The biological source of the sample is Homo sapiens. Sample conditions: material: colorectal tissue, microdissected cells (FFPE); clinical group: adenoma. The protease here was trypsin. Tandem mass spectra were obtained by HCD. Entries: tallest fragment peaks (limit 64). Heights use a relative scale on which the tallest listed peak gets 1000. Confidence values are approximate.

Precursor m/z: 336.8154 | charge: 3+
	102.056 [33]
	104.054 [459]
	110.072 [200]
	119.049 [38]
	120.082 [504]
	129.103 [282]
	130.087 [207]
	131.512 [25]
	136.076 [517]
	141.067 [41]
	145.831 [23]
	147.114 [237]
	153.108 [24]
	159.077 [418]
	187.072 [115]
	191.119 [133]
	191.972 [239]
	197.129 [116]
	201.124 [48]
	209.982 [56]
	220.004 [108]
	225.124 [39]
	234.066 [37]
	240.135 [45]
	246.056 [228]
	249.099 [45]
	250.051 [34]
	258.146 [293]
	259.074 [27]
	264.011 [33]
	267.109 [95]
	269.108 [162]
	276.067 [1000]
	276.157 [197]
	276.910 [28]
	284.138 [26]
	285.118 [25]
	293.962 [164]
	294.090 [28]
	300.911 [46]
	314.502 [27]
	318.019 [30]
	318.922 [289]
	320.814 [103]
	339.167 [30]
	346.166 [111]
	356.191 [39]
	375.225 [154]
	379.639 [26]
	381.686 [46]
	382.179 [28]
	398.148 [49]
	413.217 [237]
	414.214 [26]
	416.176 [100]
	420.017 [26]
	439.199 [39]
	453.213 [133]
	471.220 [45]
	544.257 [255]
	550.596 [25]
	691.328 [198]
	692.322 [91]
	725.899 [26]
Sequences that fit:
- MDAFMHEK - 99%
Modified residues: none | Precursor mass error: +3.9 ppm | Matched intensity: 40% | Bond coverage: 7 of 7 | Taxon: Homo sapiens | Observed mass: 1007.424 Da | Order not shown by the fragments: none
Labelled peaks:
102.056,imm E
104.054,imm M
110.072,imm H
120.082,imm F
129.103,y1-H2O
130.087,y1-NH3
147.114,y1
258.146,y2-H2O
276.157,y2
346.166,y5++
381.686,y6++
413.217,y3
416.176,internal-FMH
439.199,y7++
544.257,y4
691.328,y5